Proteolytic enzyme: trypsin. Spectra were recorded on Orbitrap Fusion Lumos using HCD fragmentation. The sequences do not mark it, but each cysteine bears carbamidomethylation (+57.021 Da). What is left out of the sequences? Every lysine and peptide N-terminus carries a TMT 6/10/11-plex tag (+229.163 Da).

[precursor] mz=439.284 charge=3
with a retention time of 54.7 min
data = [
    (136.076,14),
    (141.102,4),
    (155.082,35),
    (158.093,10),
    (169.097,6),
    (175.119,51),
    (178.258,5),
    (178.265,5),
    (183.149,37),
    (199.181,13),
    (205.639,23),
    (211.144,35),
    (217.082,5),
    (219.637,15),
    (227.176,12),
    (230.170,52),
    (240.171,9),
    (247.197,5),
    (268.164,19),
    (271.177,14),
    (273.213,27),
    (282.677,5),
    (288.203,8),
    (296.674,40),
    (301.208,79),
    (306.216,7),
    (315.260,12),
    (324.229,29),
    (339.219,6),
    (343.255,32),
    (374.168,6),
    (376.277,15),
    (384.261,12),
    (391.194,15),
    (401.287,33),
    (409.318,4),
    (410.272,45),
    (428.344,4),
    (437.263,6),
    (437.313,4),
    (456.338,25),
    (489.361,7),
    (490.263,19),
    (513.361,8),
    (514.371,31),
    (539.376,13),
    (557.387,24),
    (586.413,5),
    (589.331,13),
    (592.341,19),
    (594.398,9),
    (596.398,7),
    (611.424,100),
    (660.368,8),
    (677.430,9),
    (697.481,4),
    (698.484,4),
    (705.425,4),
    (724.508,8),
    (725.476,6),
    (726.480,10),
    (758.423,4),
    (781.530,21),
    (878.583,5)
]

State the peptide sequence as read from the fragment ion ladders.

The precursor ion (m/z 439.284, charge 3+) has a neutral mass of 1314.830 Da.

Beginning at water plus a proton (19.018), read the y ions from the C-terminus:
y1 175.119: +156.101 = R
y2 288.203: +113.084 = L/I
y3 401.287: +113.084 = L/I
y4 514.371: +113.084 = L/I
y5 611.424: +97.053 = P
y6 724.508: +113.084 = L/I
y7 781.530: +57.022 = G
y8 878.583: +97.053 = P
Delta (MH+ - last y): 437.25 = a gap that could be A + H, after taking off the terminal +229.16

b ladder from the N-terminus, baseline proton = 1.007:
b1 301.208: +300.201 = A with the terminal +229.16
b? 592.341: +291.133 = a gap that could be Q + Y
b? 705.425: +113.084 = L/I

The complement of y 878.583 lies 137.05 from b 301.208: H

This spectrum was matched to AHPGLPILIR, which has a computed mass of 1314.834 Da. The steps do not tell L from I, so the letters chosen there are not shown by the ladders.

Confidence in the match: 99%
Fragment matches: PG internal = 155.082; y1-NH3 = 158.093; y1 = 175.119; LP-CO internal = 183.149; IL-CO internal = 199.181; LP internal = 211.144; b2++ = 219.637; IL internal = 227.176; cleaved tag = 230.170; b3++ = 268.164; y2-NH3 = 271.177; a1 = 273.213; y2 = 288.203; b4++ = 296.674; b1 = 301.208; y5++ = 306.216; LPI internal = 324.229; y9+++ = 339.219; y3-NH3 = 384.261; y3 = 401.287; a2 = 410.272; LPIL internal = 437.313; y4 = 514.371; b4 = 592.341; y5-NH3 = 594.398; y5 = 611.424; a5 = 677.430; b5 = 705.425; y6 = 724.508; y7 = 781.530; y8 = 878.583